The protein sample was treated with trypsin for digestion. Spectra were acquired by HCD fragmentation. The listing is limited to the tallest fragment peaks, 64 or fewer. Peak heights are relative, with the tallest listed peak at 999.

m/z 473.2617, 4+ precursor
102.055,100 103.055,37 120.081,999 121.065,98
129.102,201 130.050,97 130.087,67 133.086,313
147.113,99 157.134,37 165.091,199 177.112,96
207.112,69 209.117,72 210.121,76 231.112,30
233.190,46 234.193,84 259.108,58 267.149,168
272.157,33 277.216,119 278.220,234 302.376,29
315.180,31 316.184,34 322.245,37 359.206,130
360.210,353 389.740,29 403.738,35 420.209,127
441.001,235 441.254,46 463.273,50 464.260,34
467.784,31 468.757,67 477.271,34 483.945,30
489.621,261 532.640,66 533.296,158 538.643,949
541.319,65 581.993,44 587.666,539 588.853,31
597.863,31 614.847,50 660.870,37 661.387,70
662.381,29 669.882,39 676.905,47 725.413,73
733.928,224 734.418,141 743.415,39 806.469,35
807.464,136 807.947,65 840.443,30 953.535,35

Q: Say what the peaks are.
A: y1 (147.113), y4 (420.209), y5 (533.296), y5++ (267.149), y6 (661.387), y11++ (676.905), y12++ (733.928), y12+++ (489.621), y13++ (807.464), y13+++ (538.643), y14+++ (587.666), y14++++ (441.001), b1 (130.050), b13++ (807.947), y1-H2O (129.102), y1-NH3 (130.087), y12-NH3++ (725.413), b2-H2O (259.108), a1 (102.055), precursor-H2O++++ (468.757), imm. F (120.081), y14++++ isotope (441.254)

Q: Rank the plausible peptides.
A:
1. [Acetyl]-SFFNFRKIFKLGSEK - confident, 99%